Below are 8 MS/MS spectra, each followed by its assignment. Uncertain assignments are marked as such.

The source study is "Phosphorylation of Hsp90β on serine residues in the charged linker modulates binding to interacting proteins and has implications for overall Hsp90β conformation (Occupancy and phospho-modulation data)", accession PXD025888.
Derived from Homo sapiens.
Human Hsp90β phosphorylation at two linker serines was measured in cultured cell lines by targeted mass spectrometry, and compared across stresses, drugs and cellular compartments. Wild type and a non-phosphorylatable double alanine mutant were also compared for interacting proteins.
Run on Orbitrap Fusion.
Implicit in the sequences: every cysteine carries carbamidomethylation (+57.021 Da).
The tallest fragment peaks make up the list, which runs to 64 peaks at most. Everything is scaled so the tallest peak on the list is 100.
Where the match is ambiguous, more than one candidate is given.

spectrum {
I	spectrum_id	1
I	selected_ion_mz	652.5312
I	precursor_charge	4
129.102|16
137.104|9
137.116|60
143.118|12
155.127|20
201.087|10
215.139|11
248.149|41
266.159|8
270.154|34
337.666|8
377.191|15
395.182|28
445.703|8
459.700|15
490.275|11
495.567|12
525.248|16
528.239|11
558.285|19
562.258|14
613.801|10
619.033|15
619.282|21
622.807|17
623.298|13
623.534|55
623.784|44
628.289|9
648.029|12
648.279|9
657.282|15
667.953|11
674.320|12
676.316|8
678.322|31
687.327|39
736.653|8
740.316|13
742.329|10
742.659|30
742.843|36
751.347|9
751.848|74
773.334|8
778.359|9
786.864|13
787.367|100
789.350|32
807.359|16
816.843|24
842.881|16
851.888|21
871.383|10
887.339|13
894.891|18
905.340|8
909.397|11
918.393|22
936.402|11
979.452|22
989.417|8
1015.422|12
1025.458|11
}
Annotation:
  137.116 y1-H2O
  155.127 y1
  201.087 internal-EA
  248.149 b2-H2O
  266.159 b2
  270.154 y2
  377.191 b3-H2O
  490.275 b4-H2O
  525.248 y13 3+
  528.239 y4
  558.285 y9 2+
  613.801 y10-H2O 2+
  622.807 y10 2+
  623.298 y10 2+ iso1
  648.029 precursor-H2O 4+
  648.279 precursor-NH3 4+
  657.282 y5
  678.322 y11-H2O 2+
  687.327 y11 2+
  742.843 y12-H2O 2+
  751.848 y12 2+
  778.359 y13-H2O 2+
  787.367 y13 2+
  807.359 b7-H3PO4
  842.881 y14-H2O 2+
  851.888 y14 2+
  905.340 b7
  909.397 y15 2+
  936.402 b8-H3PO4
  979.452 y8
Candidate sequences:
1. EK(+8.01)EIS(+79.97)DDEAEEEK(+8.01)GEK(+8.01)EEEDK(+8.01), probability 99%
Monoisotopic mass: 2606.0950 Da | Mass error: +0.3 ppm | Backbone bonds with an ion: 13 of 20 | From protein: Heat shock protein HSP 90-beta (HSP90AB1, P08238)

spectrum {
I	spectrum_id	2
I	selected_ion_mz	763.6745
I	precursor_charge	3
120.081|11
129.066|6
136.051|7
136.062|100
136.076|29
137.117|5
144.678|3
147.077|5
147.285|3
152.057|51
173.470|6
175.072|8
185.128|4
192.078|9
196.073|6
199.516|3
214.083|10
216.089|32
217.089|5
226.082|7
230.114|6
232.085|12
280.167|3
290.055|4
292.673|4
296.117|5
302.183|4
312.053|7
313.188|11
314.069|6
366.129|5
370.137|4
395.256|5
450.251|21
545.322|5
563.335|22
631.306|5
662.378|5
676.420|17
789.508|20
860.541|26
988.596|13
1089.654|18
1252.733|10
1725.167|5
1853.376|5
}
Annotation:
  136.076 imm. Y
  147.077 a2
  175.072 b2
  185.128 y1
  313.188 y2
  395.256 y6 2+
  450.251 y3
  545.322 y9 2+
  563.335 y4
  662.378 y11 2+
  676.420 y5
  789.508 y6
  860.541 y7
  988.596 y8
  1089.654 y9
  1252.733 y10
Candidate sequences:
1. SSSS(+79.97)GSDDYAYTQALLLHQR(+10.01), probability 35%
2. SSSSGS(+79.97)DDYAYTQALLLHQR(+10.01), probability 30%
3. SSS(+79.97)SGSDDYAYTQALLLHQR(+10.01), probability 25%
These differ only in where the modification sits.
From protein: TGF-beta-activated kinase 1 and MAP3K7-binding protein 3 (TAB3, Q8N5C8)

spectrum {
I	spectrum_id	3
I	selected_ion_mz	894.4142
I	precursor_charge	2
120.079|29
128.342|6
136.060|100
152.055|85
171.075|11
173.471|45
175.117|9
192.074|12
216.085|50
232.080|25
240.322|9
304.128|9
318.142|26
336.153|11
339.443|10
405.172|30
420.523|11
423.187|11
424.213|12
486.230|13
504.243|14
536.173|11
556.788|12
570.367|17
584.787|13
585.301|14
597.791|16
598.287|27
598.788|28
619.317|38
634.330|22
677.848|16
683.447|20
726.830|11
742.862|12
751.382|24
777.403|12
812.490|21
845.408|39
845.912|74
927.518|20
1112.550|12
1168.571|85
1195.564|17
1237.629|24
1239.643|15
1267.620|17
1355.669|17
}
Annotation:
  120.079 imm. F
  171.075 b2-H2O
  318.142 b3-H2O
  336.153 b3
  405.172 b4-H2O
  423.187 b4
  504.243 b5-H2O
  570.367 y5
  584.787 y11-H3PO4 2+
  634.330 y12-H3PO4 2+
  677.848 y13-H3PO4 2+
  683.447 y6
  726.830 y13 2+
  751.382 y14-H3PO4 2+
  812.490 y7
  845.408 precursor-H3PO4 2+
  845.912 precursor-H3PO4 2+ iso1
  927.518 y8
  1168.571 y11-H3PO4
Candidate sequences:
1. TSFSVGS(+79.97)DDELGPIRK, probability 99%
Monoisotopic mass: 1786.8139 Da | Mass error: -0.0 ppm | Backbone bonds with an ion: 6 of 15 | From protein: Rho GTPase-activating protein 35 (ARHGAP35, Q9NRY4)

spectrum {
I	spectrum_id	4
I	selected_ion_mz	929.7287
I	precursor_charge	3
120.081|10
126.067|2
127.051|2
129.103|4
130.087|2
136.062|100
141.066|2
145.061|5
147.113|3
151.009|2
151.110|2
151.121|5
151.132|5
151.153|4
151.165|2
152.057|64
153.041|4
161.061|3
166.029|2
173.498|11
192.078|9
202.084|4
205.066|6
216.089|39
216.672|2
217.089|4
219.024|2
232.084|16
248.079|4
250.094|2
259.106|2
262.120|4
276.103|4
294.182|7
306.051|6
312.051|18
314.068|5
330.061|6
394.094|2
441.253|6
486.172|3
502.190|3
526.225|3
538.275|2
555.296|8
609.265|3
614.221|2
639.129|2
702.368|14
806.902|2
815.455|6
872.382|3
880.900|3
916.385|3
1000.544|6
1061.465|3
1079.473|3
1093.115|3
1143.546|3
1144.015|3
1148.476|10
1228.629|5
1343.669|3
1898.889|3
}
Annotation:
  120.081 imm. F
  127.051 b2-H2O
  129.103 y1-H2O
  130.087 y1-NH3
  145.061 b2
  147.113 y1
  202.084 b3
  259.106 b4
  294.182 y2
  441.253 y3
  502.190 b6
  538.275 y4-NH3
  555.296 y4
  614.221 b7-NH3
  702.368 y5
  815.455 y6
  916.385 b9
  1000.544 y8
  1061.465 b10-H2O
  1079.473 b10
  1148.476 b11-H3PO4
  1228.629 y10
  1343.669 y11
Candidate sequences:
1. SGGGENEERYS(+79.97)PTDNNANIFNFFK, probability 95%
Monoisotopic mass: 2786.1610 Da | Mass error: +1.2 ppm | Backbone bonds with an ion: 15 of 23 | From protein: Serine/threonine-protein kinase PLK4 (PLK4, O00444)

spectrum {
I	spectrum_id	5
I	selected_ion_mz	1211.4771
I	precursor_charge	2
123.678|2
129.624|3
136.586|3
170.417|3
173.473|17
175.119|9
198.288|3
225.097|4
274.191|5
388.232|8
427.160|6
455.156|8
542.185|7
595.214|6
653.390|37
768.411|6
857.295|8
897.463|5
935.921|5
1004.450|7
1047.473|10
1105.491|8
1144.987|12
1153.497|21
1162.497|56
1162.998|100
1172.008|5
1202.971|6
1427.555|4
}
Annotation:
  175.119 y1
  225.097 internal-SH
  274.191 y2
  388.232 y3
  427.160 a4
  455.156 b4
  542.185 b5
  595.214 b6-H2O
  653.390 y5
  768.411 y6
  857.295 b8
  897.463 y7
  1047.473 y18-H3PO4 2+
  1144.987 y19-H2O 2+
  1162.497 precursor-H3PO4 2+
  1162.998 precursor-H3PO4 2+ iso1
  1202.971 precursor-NH3 2+
  1427.555 b13-H3PO4
Candidate sequences:
1. DDSHSAEDS(+79.97)EDEKEDHKNVR, probability 95%
Monoisotopic mass: 2420.9354 Da | Mass error: +1.8 ppm | Backbone bonds with an ion: 9 of 19 | From protein: Nuclear ubiquitous casein and cyclin-dependent kinase substrate 1 (NUCKS1, Q9H1E3)

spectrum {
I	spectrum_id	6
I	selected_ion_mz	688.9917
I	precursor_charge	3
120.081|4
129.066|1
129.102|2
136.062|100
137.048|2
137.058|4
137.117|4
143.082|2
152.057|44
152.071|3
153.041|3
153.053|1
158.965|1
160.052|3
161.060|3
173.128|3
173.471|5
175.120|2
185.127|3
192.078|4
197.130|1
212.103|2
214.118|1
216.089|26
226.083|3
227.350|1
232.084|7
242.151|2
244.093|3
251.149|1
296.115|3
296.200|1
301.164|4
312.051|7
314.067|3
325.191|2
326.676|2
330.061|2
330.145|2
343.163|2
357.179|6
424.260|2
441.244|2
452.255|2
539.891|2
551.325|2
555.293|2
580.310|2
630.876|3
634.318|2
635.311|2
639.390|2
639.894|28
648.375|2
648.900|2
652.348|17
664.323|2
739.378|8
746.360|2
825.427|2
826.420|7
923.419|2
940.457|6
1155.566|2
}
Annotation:
  185.127 y1
  244.093 b3-H3PO4
  326.676 y5 2+
  357.179 b4-H3PO4
  441.244 y3
  555.293 y4
  635.311 y5-NH3
  652.348 y5
  739.378 y6
  826.420 y7
  923.419 y8-NH3
  940.457 y8
  1155.566 y10
Candidate sequences:
1. S(+79.97)SSLIQLTSQNSSPNQQR(+10.01), probability 25%
2. SSS(+79.97)LIQLTSQNSSPNQQR(+10.01), probability 20%
3. SSSLIQLT(+79.97)SQNSSPNQQR(+10.01), probability 20%
4. SS(+79.97)SLIQLTSQNSSPNQQR(+10.01), probability 15%
5. another sequence or form, probability 20%
These differ only in where the modification sits.
From protein: Cleavage and polyadenylation specificity factor subunit 4 (CPSF4, O95639)

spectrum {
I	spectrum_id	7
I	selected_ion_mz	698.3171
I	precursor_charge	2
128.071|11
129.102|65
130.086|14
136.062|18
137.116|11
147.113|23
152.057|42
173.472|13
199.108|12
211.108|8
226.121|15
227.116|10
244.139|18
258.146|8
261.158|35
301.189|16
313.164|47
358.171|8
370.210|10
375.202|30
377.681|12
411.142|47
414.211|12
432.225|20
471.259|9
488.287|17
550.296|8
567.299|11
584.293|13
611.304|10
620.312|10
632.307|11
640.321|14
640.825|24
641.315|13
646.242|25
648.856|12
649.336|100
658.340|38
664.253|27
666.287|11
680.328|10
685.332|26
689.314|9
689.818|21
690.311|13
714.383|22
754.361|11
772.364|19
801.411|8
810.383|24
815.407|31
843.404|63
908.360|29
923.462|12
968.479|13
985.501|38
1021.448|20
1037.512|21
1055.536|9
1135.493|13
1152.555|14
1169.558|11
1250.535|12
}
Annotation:
  129.102 y1-H2O
  130.086 y1-NH3
  147.113 y1
  227.116 b2-NH3
  244.139 b2
  261.158 y2
  313.164 b3-H3PO4
  358.171 y3-NH3
  375.202 y3
  411.142 b3
  471.259 y4-NH3
  488.287 y4
  611.304 internal-PSSPEL
  649.336 precursor-H3PO4 2+
  664.253 b6-H2O
  689.314 precursor-H2O 2+
  689.818 precursor-NH3 2+
  690.311 precursor-NH3 2+ iso1
  714.383 y6
  801.411 y7
  810.383 b8-H3PO4
  908.360 b8
  923.462 b9-H3PO4
  968.479 y9-NH3
  985.501 y9
  1021.448 b9
  1037.512 b10-H3PO4
  1135.493 b10
Candidate sequences:
1. SRS(+79.97)PSSPELNNK, probability 98%
Monoisotopic mass: 1394.6191 Da | Mass error: +0.4 ppm | Backbone bonds with an ion: 8 of 11 | From protein: Serine/arginine repetitive matrix protein 2 (SRRM2, Q9UQ35)

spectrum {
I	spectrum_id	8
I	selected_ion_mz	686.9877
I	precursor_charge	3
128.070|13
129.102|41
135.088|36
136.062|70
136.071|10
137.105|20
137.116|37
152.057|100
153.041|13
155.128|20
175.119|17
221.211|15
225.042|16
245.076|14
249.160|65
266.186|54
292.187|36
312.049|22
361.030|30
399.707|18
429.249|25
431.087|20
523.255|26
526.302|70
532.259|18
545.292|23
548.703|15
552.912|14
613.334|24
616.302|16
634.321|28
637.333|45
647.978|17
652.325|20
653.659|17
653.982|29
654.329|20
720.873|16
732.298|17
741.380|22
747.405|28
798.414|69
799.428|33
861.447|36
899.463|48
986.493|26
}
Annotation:
  137.116 y1-H2O
  155.128 y1
  249.160 b2-NH3
  266.186 b2
  292.187 y2
  399.707 y7 2+
  429.249 y3
  526.302 y4
  613.334 y5
  634.321 b6-H3PO4
  654.329 precursor-H3PO4 3+
  732.298 b6
  747.405 b7-H3PO4
  798.414 y7
  799.428 y7 iso1
  861.447 b8-H3PO4
  899.463 y8
  986.493 y9
Candidate sequences:
1. VR(+10.01)PS(+79.97)SDLNNSTGQSPHHK(+8.01), probability 50%
2. VR(+10.01)PSS(+79.97)DLNNSTGQSPHHK(+8.01), probability 45%
These differ only in where the modification sits.
From protein: MAP/microtubule affinity-regulating kinase 3 (MARK3, P27448)